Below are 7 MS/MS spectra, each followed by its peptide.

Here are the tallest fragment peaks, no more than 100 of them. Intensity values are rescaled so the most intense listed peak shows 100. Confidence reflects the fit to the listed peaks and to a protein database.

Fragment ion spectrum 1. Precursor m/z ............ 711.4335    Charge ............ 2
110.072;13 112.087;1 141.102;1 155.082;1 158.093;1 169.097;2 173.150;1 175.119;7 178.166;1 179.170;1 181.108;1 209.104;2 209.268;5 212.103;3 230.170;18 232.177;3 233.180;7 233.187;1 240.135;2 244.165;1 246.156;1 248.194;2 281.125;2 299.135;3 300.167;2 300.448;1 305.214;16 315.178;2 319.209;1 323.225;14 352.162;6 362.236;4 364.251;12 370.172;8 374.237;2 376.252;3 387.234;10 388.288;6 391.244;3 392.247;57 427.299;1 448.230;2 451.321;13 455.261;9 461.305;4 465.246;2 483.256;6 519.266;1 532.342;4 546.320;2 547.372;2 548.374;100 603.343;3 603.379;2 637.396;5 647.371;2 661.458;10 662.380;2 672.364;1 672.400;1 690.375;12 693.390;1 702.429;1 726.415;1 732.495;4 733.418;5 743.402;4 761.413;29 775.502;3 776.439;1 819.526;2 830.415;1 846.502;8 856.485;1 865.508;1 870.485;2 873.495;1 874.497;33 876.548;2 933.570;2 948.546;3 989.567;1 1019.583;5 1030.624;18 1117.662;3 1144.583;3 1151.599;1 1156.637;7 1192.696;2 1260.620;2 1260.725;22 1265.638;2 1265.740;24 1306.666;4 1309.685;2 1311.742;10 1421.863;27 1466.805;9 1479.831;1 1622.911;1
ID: [+304.2071]-SPGGSALPK[+304.2071]
Reliability: firm
Peak assignments:
| m/z | ion |
|---|---|
| 548.37 | y2 |
| 392.25 | b1 |
| 874.50 | b7 |
| 761.41 | b6 |
| 1421.86 | p |
| 1030.62 | y8 |
| 305.21 | whole tag |
| 451.32 | y1 |
| 364.25 | a1 |
| 690.38 | b5 |
| 661.46 | y3 |
| 846.50 | a7 |
| 370.17 | internal PGGSA |
| 483.26 | internal PGGSAL |
| 733.42 | a6 |
| 461.31 | a2 |
| 732.50 | y4 |
| 743.40 | b6-H2O |
| 299.14 | internal PGGS |
| 603.34 | b4 |
| 212.10 | internal PGG |
| 662.38 | a5 |
| 546.32 | b3 |
| 876.55 | y6 |
| 819.53 | y5 |
| 933.57 | y7 |
| 672.36 | b5-H2O |
| 856.49 | b7-H2O |
| 702.43 | p-H2O^2 |
| 155.08 | internal PG |

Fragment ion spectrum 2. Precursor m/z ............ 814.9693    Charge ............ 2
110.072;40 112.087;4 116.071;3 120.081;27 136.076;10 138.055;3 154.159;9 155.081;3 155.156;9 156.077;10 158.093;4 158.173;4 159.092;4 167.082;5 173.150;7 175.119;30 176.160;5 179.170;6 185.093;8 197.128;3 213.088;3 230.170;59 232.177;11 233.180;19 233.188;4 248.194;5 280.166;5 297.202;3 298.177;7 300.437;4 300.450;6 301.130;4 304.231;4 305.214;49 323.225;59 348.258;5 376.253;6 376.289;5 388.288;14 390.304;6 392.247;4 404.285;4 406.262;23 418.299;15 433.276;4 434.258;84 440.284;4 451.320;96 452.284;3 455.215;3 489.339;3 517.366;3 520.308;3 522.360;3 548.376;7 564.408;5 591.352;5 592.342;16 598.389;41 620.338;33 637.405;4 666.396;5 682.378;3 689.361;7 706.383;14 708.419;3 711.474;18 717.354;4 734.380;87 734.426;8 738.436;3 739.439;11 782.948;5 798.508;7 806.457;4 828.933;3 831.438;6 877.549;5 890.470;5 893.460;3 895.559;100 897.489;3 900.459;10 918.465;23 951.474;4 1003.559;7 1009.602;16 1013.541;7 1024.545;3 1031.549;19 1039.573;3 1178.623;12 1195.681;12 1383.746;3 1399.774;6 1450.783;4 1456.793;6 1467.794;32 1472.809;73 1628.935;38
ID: [+304.2071]-EWNPSLFK[+304.2071]
Reliability: firm
Peak assignments:
| m/z | ion |
|---|---|
| 895.56 | y5 |
| 451.32 | y1 |
| 734.38 | b3 |
| 434.26 | b1 |
| 305.21 | whole tag |
| 598.39 | y2 |
| 1628.94 | p |
| 620.34 | b2 |
| 120.08 | F immonium |
| 918.47 | b5 |
| 406.26 | a1 |
| 1031.55 | b6 |
| 711.47 | y3 |
| 1009.60 | y6 |
| 592.34 | a2 |
| 706.38 | a3 |
| 1195.68 | y7 |
| 1178.62 | b7 |
| 900.46 | b5-H2O |
| 185.09 | internal PS |
| 798.51 | y4 |
| 1013.54 | b6-H2O |
| 1003.56 | a6 |
| 298.18 | internal PSL |
| 831.44 | b4 |
| 890.47 | a5 |
| 877.55 | y5-H2O |
| 167.08 | internal PS-H2O |
| 280.17 | internal PSL-H2O |
| 301.13 | internal WN |
| 806.46 | p-NH3^2 |
| 717.35 | b3-NH3 |
| 159.09 | W immonium |

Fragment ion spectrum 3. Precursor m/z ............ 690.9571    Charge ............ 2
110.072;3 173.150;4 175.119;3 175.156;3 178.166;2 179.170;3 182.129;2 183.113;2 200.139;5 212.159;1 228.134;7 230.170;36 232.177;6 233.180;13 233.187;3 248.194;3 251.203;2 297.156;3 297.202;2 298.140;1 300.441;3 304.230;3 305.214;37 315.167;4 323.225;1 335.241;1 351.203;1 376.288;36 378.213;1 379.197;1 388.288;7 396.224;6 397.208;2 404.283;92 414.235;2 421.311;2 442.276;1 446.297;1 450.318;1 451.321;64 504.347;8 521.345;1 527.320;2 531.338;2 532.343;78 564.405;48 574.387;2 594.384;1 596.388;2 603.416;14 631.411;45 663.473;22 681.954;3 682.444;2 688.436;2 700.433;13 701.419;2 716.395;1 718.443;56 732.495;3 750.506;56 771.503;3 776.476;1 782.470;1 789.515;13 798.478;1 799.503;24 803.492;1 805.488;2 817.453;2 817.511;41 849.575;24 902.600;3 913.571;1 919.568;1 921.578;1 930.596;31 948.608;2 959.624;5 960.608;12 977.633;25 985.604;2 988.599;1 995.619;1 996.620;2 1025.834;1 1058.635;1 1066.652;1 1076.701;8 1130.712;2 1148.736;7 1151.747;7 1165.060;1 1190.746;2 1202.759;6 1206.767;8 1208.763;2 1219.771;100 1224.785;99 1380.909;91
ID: [+304.2071]-VQVSVLK[+304.2071]
Reliability: firm
Peak assignments:
| m/z | ion |
|---|---|
| 404.28 | b1 |
| 1380.91 | p |
| 532.34 | b2 |
| 451.32 | y1 |
| 718.44 | b4 |
| 750.51 | y4 |
| 564.41 | y2 |
| 631.41 | b3 |
| 817.51 | b5 |
| 305.21 | whole tag |
| 376.29 | a1 |
| 930.60 | b6 |
| 977.63 | y6 |
| 849.58 | y5 |
| 799.50 | b5-H2O |
| 663.47 | y3 |
| 603.42 | a3 |
| 700.43 | b4-H2O |
| 789.52 | a5 |
| 960.61 | y6-NH3 |
| 504.35 | a2 |
| 228.13 | internal QV |
| 200.14 | internal QV-CO |
| 959.62 | y6-H2O |
| 315.17 | internal QVS |
| 297.16 | internal QVS-H2O |
| 681.95 | p-H2O^2 |
| 902.60 | a6 |
| 732.50 | y4-H2O |
| 414.24 | internal QVSV |
| 682.44 | p-NH3^2 |
| 701.42 | b4-NH3 |
| 913.57 | b6-NH3 |

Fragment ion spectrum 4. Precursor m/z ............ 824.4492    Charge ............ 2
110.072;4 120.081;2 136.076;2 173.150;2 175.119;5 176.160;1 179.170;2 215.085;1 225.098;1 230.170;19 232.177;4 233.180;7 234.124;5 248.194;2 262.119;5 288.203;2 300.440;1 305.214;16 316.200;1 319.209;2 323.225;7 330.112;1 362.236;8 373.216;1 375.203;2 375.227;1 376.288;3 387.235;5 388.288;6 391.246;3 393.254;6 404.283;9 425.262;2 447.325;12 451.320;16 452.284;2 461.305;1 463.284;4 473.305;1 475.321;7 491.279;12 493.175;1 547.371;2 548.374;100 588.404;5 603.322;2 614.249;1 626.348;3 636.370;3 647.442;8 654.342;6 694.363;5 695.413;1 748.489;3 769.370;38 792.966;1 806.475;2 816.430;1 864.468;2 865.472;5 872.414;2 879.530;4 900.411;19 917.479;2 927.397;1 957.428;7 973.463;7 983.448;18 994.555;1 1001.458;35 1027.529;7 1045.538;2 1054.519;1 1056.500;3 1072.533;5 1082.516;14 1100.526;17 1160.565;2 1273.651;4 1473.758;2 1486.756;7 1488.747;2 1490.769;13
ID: [+304.2071]-GEYDMTVPK[+304.2071]
Reliability: firm
Peak assignments:
| m/z | ion |
|---|---|
| 548.37 | y2 |
| 769.37 | b4 |
| 1001.46 | b6 |
| 900.41 | b5 |
| 983.45 | b6-H2O |
| 1100.53 | b7 |
| 305.21 | whole tag |
| 451.32 | y1 |
| 1082.52 | b7-H2O |
| 491.28 | b2 |
| 647.44 | y3 |
| 362.24 | b1 |
| 973.46 | a6 |
| 654.34 | b3 |
| 1072.53 | a7 |
| 463.28 | a2 |
| 879.53 | y5 |
| 748.49 | y4 |
| 626.35 | a3 |
| 872.41 | a5 |
| 136.08 | Y immonium |
| 994.56 | y6 |

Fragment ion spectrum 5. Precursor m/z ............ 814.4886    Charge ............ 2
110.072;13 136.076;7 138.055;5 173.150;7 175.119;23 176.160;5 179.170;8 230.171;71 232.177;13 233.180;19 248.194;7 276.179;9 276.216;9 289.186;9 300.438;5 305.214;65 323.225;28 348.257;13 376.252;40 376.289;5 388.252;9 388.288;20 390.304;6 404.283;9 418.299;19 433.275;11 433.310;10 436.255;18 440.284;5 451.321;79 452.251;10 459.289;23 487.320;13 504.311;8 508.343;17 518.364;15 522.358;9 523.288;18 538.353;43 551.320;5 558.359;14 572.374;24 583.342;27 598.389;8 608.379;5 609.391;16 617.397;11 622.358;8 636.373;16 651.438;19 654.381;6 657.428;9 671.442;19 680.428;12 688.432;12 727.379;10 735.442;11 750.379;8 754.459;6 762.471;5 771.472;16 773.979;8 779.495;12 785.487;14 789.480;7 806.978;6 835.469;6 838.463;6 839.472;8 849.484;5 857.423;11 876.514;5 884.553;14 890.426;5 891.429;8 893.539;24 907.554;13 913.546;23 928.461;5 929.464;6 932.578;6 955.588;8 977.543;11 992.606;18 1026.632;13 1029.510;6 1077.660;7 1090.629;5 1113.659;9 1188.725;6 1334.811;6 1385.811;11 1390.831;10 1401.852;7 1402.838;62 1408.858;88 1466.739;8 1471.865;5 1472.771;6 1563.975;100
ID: [+304.2071]-M[+15.9949]VAVNLATGK[+304.2071]
Reliability: good
Peak assignments:
| m/z | ion |
|---|---|
| 451.32 | y1 |
| 305.21 | whole tag |
| 508.34 | y2 |
| 609.39 | y3 |
| 771.47 | b5-CH4SO |
| 884.55 | b6-CH4SO |
| 558.36 | b3-CH4SO |
| 907.55 | y6 |
| 487.32 | b2-CH4SO |
| 680.43 | y4 |
| 452.25 | b1 |
| 433.31 | y1-H2O |
| 388.25 | y5-H2O^2 |
| 657.43 | b4-CH4SO |
| 1113.66 | b9-CH4SO |
| 955.59 | b7-CH4SO |
| 622.36 | b3 |
| 1077.66 | y8 |
| 835.47 | b5 |
| 551.32 | b2 |

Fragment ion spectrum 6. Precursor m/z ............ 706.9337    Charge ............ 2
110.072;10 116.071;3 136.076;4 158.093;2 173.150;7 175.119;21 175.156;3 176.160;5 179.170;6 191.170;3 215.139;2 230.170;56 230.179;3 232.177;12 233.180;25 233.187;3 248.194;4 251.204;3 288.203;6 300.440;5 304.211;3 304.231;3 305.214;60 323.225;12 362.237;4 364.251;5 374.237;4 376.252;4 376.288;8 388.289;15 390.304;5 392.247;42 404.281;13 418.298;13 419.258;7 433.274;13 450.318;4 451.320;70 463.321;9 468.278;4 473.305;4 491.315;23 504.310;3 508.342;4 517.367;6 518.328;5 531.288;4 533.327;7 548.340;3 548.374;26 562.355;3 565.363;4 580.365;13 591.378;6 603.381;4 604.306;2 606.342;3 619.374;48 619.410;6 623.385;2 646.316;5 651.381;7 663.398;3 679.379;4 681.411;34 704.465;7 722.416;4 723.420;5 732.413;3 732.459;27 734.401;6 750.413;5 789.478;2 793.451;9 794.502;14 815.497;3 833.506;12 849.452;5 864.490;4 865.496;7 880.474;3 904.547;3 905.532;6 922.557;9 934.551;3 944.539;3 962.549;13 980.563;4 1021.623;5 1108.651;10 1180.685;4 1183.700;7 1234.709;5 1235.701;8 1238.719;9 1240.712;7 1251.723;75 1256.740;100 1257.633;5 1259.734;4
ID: [+304.2071]-SVQLTEK[+304.2071]
Reliability: firm
Peak assignments:
| m/z | ion |
|---|---|
| 451.32 | y1 |
| 305.21 | whole tag |
| 619.37 | b3 |
| 392.25 | b1 |
| 681.41 | y3 |
| 732.46 | b4 |
| 491.32 | b2 |
| 794.50 | y4 |
| 962.55 | b6 |
| 580.37 | y2 |
| 833.51 | b5 |
| 463.32 | a2 |
| 922.56 | y5 |
| 704.47 | a4 |
| 905.53 | y5-NH3 |
| 591.38 | a3 |
| 364.25 | a1 |
| 1021.62 | y6 |
| 473.31 | b2-H2O |
| 944.54 | b6-H2O |
| 562.36 | y2-H2O |
| 815.50 | b5-H2O |
| 934.55 | a6 |
| 663.40 | y3-H2O |
| 904.55 | y5-H2O |

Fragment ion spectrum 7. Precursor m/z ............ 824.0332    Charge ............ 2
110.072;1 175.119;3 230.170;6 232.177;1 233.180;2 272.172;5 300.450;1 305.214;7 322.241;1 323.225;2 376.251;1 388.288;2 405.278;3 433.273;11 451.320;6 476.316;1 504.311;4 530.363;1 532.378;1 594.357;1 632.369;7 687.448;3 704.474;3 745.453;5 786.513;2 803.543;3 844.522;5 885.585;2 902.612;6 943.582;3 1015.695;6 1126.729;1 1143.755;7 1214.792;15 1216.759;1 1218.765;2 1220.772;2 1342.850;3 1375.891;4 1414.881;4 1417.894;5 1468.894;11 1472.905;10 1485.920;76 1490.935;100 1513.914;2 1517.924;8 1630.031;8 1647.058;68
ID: [+304.2071]-QAQIVVK[+304.2071]PR
Reliability: firm
Peak assignments:
| m/z | ion |
|---|---|
| 1647.06 | p |
| 1214.79 | y8 |
| 433.27 | b1 |
| 1143.76 | y7 |
| 632.37 | b3 |
| 305.21 | whole tag |
| 902.61 | y5 |
| 1015.70 | y6 |
| 745.45 | b4 |
| 844.52 | b5 |
| 272.17 | y2 |
| 504.31 | b2 |
| 1375.89 | b7 |
| 803.54 | y4 |
| 704.47 | y3 |
| 175.12 | y1 |
| 943.58 | b6 |
| 405.28 | a1 |
| 687.45 | y3-NH3 |
| 786.51 | y4-NH3 |
| 885.59 | y5-NH3 |
| 1126.73 | y7-NH3 |
| 476.32 | a2 |

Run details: Sample from Homo sapiens. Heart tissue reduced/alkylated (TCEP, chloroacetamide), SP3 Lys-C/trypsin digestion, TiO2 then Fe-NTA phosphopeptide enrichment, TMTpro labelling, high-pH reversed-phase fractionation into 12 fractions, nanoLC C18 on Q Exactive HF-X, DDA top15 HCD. The enzyme used for digestion was trypsin. The spectra were recorded on Q Exactive HF-X. Multiply charged fragments may be listed at their singly charged m/z, since the data were charge-deconvoluted.